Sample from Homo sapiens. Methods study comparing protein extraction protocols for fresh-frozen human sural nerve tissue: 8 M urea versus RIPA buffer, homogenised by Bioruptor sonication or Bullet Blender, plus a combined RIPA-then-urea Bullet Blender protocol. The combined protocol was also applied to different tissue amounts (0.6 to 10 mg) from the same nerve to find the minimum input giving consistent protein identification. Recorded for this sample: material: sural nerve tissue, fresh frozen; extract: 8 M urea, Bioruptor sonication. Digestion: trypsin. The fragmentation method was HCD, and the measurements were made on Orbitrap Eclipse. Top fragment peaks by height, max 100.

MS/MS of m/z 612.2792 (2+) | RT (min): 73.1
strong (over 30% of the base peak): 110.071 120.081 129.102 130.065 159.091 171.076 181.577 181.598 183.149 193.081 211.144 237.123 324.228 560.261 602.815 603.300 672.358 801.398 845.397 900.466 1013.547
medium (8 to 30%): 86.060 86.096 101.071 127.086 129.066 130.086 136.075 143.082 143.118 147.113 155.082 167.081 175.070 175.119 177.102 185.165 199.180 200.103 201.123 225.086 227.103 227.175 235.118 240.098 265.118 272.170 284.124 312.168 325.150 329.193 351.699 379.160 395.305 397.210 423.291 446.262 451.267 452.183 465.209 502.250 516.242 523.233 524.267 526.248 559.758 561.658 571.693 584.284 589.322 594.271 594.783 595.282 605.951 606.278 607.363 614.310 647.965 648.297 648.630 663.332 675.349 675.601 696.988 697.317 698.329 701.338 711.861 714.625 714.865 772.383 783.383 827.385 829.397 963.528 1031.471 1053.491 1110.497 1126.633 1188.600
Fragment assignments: imm. L/I at 86.096 | imm. H at 110.071 | imm. F at 120.081 | imm. W at 159.091 | y2-H2O at 175.070 | y2 at 193.081 | b2 at 201.123 | y3 at 379.160 | b4 at 451.267 | b8 2+ at 516.242 | b9 2+ at 559.758 | b9 2+ M+1 at 560.261 | b6 at 698.329 | b7-H2O at 827.385 | b7 at 845.397 | b8 at 1031.471
Best candidate: VTLHC(cam)SFWSS, probability 75%